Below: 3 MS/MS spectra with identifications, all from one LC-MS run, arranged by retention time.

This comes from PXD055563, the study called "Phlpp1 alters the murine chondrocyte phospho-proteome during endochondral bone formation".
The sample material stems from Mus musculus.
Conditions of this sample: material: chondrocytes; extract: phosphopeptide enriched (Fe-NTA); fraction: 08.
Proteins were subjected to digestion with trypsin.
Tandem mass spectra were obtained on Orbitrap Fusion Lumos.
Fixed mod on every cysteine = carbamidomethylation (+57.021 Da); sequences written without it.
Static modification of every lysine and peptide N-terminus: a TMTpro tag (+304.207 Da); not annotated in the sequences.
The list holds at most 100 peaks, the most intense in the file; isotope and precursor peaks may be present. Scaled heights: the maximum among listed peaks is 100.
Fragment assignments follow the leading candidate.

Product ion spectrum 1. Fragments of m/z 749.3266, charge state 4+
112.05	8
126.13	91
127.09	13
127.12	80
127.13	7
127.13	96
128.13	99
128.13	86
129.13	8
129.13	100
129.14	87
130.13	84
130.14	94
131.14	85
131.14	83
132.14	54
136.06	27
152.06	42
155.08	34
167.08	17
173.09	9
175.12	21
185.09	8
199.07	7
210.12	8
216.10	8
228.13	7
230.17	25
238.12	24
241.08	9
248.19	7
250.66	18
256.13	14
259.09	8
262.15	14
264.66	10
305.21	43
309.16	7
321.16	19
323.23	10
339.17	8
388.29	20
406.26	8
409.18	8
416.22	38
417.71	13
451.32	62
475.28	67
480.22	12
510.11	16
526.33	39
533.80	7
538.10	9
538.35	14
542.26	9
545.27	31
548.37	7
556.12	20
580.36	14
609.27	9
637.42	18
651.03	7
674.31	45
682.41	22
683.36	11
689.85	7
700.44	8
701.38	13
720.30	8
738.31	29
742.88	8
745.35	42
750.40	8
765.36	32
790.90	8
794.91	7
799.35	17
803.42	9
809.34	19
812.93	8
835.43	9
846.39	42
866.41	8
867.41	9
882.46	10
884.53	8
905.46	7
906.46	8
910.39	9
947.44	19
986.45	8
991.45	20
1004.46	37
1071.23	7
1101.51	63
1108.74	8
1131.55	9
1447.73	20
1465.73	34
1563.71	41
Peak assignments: {"126.13": "reporter ion", "127.12": "reporter ion", "127.13": "reporter ion", "127.13": "reporter ion", "128.13": "reporter ion", "128.13": "reporter ion", "129.13": "reporter ion", "129.13": "reporter ion", "129.14": "reporter ion", "130.13": "reporter ion", "130.14": "reporter ion", "131.14": "reporter ion", "131.14": "reporter ion", "132.14": "reporter ion", "175.12": "y_1", "262.15": "y_2", "305.21": "intact tag", "406.26": "b_1", "409.18": "y_3", "416.22": "y_4-CH4SO", "475.28": "b_2-H3PO4", "480.22": "y_4", "545.27": "a_2", "609.27": "y_5", "674.31": "y_6-CH4SO", "701.38": "b_4-H3PO4", "720.30": "y_6-H2O", "738.31": "y_6", "745.35": "y_7-CH4SO", "799.35": "b_4", "809.34": "y_7", "846.39": "y_8-CH4SO", "866.41": "b_13-H3PO4 2+", "910.39": "y_8", "947.44": "y_9-CH4SO", "1004.46": "y_10-CH4SO", "1101.51": "y_11-CH4SO", "1563.71": "b_11-H3PO4"}
Possible identities:
1. TS[+79.9663]PEPQRENAS[+79.9663]PAPGTTAEEAM[+15.9949]SR, probability 90%
2. TS[+79.9663]PEPQRENASPAPGT[+79.9663]TAEEAM[+15.9949]SR, probability 5%
Too few site-determining ions to place the modification firmly.
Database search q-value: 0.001

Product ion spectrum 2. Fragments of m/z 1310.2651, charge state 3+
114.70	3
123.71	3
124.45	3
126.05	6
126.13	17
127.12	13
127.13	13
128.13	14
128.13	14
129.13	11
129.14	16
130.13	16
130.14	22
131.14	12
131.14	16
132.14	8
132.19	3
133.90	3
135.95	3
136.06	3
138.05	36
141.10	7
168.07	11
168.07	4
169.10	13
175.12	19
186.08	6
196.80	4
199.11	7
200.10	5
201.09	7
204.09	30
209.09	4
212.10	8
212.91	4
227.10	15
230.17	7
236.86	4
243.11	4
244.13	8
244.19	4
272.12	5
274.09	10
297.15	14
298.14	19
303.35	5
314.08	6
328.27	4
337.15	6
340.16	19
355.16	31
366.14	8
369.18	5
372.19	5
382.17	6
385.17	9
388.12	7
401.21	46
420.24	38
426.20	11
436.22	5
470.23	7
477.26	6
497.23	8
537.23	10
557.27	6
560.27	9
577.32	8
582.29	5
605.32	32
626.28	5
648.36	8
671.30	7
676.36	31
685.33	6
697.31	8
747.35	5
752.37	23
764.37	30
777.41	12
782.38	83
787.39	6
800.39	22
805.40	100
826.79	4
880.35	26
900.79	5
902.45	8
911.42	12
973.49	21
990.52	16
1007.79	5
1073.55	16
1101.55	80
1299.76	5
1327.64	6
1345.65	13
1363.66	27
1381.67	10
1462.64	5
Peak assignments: {"126.13": "reporter ion", "127.12": "reporter ion", "127.13": "reporter ion", "128.13": "reporter ion", "128.13": "reporter ion", "129.13": "reporter ion", "129.14": "reporter ion", "130.13": "reporter ion", "130.14": "reporter ion", "131.14": "reporter ion", "131.14": "reporter ion", "132.14": "reporter ion", "141.10": "int PA-CO", "169.10": "int PA", "175.12": "y_1", "199.11": "int EP-CO", "200.10": "int QA", "201.09": "int AE", "209.09": "int EP-H2O", "212.10": "int PN", "227.10": "int EP", "243.11": "int NQ", "272.12": "int AAE", "297.15": "int PAQ", "298.14": "int AEP", "337.15": "int QPE-H2O", "340.16": "int QPN", "355.16": "int QPE", "369.18": "int AEPA", "385.17": "int PAES", "401.21": "y_3", "420.24": "b_1", "426.20": "int QAEP", "470.23": "y_4-H3PO4", "477.26": "b_2", "497.23": "int PEQAA", "557.27": "y_5-H3PO4", "577.32": "a_3", "582.29": "int PNQLE", "605.32": "b_3", "626.28": "int PEQAAE", "648.36": "a_4", "676.36": "b_4", "685.33": "y_7-H3PO4", "777.41": "a_5", "782.38": "y_8-H3PO4", "787.39": "b_5-H2O", "805.40": "b_5", "880.35": "y_8", "902.45": "b_6", "911.42": "y_9-H3PO4", "973.49": "b_7", "1073.55": "a_8", "1101.55": "b_8", "1327.64": "b_10", "1363.66": "y_13-H3PO4"}
Possible identities:
1. DGQAEPAQPEQAAEAPAESSAQPNQLEPGASS[+79.9663]PER, probability 98%

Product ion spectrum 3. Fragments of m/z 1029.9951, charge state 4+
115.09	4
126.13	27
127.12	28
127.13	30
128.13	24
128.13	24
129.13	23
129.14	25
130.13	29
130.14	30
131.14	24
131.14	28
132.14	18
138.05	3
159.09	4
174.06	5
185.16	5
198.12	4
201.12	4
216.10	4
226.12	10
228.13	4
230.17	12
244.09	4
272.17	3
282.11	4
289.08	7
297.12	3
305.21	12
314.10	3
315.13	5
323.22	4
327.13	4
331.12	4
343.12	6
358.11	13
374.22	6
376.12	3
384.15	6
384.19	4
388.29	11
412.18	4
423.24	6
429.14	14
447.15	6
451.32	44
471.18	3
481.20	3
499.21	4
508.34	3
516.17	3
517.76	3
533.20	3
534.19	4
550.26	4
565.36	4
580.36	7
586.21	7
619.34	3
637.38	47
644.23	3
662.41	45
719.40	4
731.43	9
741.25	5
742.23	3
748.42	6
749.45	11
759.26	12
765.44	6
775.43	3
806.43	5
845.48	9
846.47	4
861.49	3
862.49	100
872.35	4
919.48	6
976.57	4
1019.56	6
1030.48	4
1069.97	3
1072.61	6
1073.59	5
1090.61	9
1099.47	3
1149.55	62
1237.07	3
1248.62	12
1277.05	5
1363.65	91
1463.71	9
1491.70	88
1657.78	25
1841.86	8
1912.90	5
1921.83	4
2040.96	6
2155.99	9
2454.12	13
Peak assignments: {"126.13": "reporter ion", "127.12": "reporter ion", "127.13": "reporter ion", "128.13": "reporter ion", "128.13": "reporter ion", "129.13": "reporter ion", "129.14": "reporter ion", "130.13": "reporter ion", "130.14": "reporter ion", "131.14": "reporter ion", "131.14": "reporter ion", "132.14": "reporter ion", "198.12": "int QP-CO", "201.12": "int SI", "216.10": "int QS", "226.12": "int QP", "244.09": "int DQ", "305.21": "intact tag", "315.13": "int AQD", "374.22": "y_4-H2O 2+", "384.19": "int PSAQ", "412.18": "int PQGE", "423.24": "y_5-NH3 2+", "451.32": "y_1", "499.21": "int PSAQD", "517.76": "b_6 2+", "580.36": "y_2", "637.38": "y_3", "719.40": "b_3", "748.42": "y_4-NH3", "765.44": "y_4", "806.43": "b_4", "862.49": "y_5", "1069.97": "b_16 2+", "1149.55": "b_7", "1248.62": "b_8", "1277.05": "b_20-NH3 2+", "1363.65": "b_9", "1463.71": "a_10", "1491.70": "b_10", "1657.78": "b_12-H3PO4", "1841.86": "b_14-H3PO4", "1912.90": "b_15-H3PO4", "1921.83": "b_14-H2O", "2040.96": "b_16-H3PO4", "2155.99": "b_17-H3PO4"}
Possible identities:
1. REESPMDVDQPS[+79.9663]PSAQDTQSIVISDGTPQGEK, probability 90%
2. REESPMDVDQPSPS[+79.9663]AQDTQSIVISDGTPQGEK, probability 5%
Too few site-determining ions to place the modification firmly.
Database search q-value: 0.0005